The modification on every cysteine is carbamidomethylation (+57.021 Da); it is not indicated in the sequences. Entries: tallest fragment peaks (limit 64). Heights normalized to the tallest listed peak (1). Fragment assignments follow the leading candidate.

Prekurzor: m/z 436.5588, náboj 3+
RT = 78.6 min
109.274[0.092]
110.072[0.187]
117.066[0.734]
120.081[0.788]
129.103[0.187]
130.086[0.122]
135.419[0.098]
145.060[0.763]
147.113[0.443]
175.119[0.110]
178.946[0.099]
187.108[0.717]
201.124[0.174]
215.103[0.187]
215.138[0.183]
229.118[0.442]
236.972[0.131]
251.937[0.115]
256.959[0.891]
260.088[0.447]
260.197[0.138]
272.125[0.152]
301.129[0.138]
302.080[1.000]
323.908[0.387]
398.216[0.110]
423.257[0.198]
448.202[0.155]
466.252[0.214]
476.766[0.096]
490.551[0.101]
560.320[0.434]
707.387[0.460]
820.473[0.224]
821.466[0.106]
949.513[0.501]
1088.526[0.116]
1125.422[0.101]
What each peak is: y1 +K 147.113; y2 +L 260.197; y3 +Y 423.257; y4 +H 560.320; y5 +F 707.387; y6 +L 820.473; y7 +E 949.513; b2 +SG 145.060; b3 +D 260.088; y1-H2O 129.103; y1-NH3 130.086; y7-H2O 2+ 466.252; a2 117.066; int(DV-CO) 187.108; int(VE-CO) 201.124; int(DV) 215.103; int(VE) 229.118; int(GDV) 272.125; int(HY) 301.129; int(LFH) 398.216; immonium H 110.072; immonium F 120.081
Best match: SGDVELFHYLK, probability 99%
Molecular formula: C61H90N14O18
Precursor mass error: -0.9 ppm
Backbone bonds with an ion: 9 of 10
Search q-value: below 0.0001
Neutral mass: 1306.655 Da

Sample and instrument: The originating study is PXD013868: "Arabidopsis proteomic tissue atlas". Species of origin: Arabidopsis thaliana. The sample: strain: Columbia-0; genotype: wild type. Protein digestion was performed with trypsin. The instrument in this experiment was Q Exactive HF; ions were fragmented by HCD.